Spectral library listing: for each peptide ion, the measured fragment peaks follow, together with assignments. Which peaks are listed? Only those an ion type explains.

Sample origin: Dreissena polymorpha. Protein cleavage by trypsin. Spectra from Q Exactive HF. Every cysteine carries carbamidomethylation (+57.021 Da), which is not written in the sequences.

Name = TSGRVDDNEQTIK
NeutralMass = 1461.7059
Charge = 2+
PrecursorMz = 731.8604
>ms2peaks
129.103[89] (y1-H2O)
130.086[46] (y1-NH3)
147.113[100] (y1)
260.197[47] (y2)
361.244[18] (y3)
487.715[13] (b9++)
551.737[13] (b10++)
593.259[13] (b11-H2O++)
616.301[22] (b6)
722.850[18] (parent-H2O++)
845.377[23] (b8)
946.426[13] (a9)
974.413[62] (b9)
1102.482[23] (b10)
1185.510[22] (b11-H2O)
1186.507[40] (b11-NH3)
1203.531[55] (b11)
$$$$
Confidence in the match: firm

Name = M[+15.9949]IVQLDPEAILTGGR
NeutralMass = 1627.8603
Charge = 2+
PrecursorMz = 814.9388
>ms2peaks
175.119[6] (y1)
187.144[2] (internal LT-CO)
197.128[5] (b2-CH4SO)
215.139[4] (internal LT)
228.135[11] (internal VQ)
233.132[47] (a2)
261.127[30] (b2)
289.162[5] (y3)
296.196[6] (b3-CH4SO)
298.140[2] (internal PEA)
332.199[4] (a3)
341.216[2] (internal IVQ)
342.187[2] (b3-H2O)
360.195[36] (b3)
390.208[6] (y4)
411.221[1] (internal PEAI)
456.245[2] (internal VQLD)
488.253[5] (b4)
503.294[7] (y5)
616.376[4] (y6)
687.417[9] (y7)
896.476[2] (y9-NH3)
913.509[100] (y9)
1028.532[28] (y10)
1141.619[21] (y11)
1251.669[4] (y12-H2O)
1252.642[9] (y12-NH3)
1269.674[17] (y12)
1368.748[14] (y13)
$$$$
Confidence in the match: firm